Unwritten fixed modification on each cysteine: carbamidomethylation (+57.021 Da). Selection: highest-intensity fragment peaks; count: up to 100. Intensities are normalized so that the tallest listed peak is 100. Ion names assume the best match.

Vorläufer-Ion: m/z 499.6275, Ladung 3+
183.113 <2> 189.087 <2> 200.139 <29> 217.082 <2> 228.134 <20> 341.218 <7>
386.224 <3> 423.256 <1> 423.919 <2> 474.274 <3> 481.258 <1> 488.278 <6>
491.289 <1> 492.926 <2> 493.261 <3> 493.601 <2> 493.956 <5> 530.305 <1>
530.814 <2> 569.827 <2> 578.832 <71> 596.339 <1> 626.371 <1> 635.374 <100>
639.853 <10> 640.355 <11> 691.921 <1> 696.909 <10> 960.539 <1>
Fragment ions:
* 423.256 = y8^2
* 960.539 = y9
* 530.305 = y10^2
* 578.832 = y11^2
* 386.224 = y11^3
* 635.374 = y12^2
* 423.919 = y12^3
* 691.921 = y13^2
* 228.134 = b2
* 341.218 = b3
* 569.827 = y11-H2O^2
* 626.371 = y12-H2O^2
* 200.139 = a2
* 493.956 = parent-NH3^3
Hits:
1. NILPVDSAVKEAIK (highly likely, 90%)
Elemental formula: C67H117N17O21 | Explained intensity: 81% | Observed mass: 1495.861 Da

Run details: Experimental condition: run type: standard. The peptide ions were fragmented by HCD. These are synthetic peptides, not a digest.